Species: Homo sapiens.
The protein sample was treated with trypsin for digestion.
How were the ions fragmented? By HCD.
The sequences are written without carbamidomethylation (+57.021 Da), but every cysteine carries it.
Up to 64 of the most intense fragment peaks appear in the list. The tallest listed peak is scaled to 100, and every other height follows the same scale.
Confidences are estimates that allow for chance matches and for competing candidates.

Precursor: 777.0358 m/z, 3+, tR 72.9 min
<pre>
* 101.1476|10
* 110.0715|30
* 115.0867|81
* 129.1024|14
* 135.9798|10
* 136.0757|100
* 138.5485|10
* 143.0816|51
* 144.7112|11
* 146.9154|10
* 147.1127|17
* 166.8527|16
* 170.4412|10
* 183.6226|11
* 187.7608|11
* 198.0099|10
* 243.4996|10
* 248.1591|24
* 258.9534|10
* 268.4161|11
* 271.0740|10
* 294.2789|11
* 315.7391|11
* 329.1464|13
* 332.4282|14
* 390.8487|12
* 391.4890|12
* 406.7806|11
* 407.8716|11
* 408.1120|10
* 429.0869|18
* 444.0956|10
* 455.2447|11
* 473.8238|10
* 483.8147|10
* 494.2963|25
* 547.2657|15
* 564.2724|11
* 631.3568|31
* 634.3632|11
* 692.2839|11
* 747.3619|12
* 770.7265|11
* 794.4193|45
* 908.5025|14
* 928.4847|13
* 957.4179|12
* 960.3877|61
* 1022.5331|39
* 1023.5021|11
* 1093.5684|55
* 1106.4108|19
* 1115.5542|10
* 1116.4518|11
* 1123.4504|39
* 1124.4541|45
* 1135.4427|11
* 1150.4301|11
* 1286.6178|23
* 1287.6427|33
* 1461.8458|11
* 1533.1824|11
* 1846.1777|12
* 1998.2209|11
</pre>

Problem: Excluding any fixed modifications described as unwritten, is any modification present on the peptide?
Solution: Yes, this peptide has carbamylation on the N-terminus.

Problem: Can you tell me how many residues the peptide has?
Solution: It has 18 residues.

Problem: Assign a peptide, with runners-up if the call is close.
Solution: [+43.0058]-VEQCRDEYLADLYHFVTK - almost certain

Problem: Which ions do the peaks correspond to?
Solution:
110.0715 immonium H
115.0867 a1
129.1024 y1-H2O
136.0757 immonium Y
143.0816 b1
147.1127 y1
248.1591 y2
494.2963 y4
547.2657 internal YHFV
631.3568 y5
794.4193 y6
960.3877 b7
1022.5331 y8
1093.5684 y9
1106.4108 b8-NH3
1123.4504 b8
1124.4541 b8 isotope

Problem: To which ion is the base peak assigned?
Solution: The ion immonium Y accounts for m/z 136.0757: the immonium ion of tyrosine.